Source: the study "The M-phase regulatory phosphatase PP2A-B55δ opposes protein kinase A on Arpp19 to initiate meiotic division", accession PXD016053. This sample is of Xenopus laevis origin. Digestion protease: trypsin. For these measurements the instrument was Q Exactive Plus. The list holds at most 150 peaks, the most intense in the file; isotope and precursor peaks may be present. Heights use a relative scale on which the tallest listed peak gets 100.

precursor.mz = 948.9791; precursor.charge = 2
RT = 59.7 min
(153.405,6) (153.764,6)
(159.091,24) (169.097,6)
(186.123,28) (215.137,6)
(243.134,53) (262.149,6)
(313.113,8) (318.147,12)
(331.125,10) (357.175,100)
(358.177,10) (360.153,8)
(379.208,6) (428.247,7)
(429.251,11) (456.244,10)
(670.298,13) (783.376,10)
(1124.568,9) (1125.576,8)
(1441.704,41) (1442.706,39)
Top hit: IENVPFDVTVLHQSPAM
Certainty: fairly confident
Theoretical neutral mass: 1895.9451 Da
Intensity explained: 73%
Cleavages seen: 6 of 16
Specificity: one end was not made by the enzyme
Order not fixed by the main ion series: I1-E2, P5-V10, H12-S14, P15-M17
What each peak is: b3 = 357.18; b2 = 243.13; y13 = 1441.70; y13 iso1 = 1442.71; y6 = 670.30; y3 = 318.15; y7 = 783.38; b4 = 456.24; b3 iso1 = 358.18; PFD internal = 360.15; a4 = 428.25; LHQ internal = 379.21; a2 = 215.14; PA internal = 169.10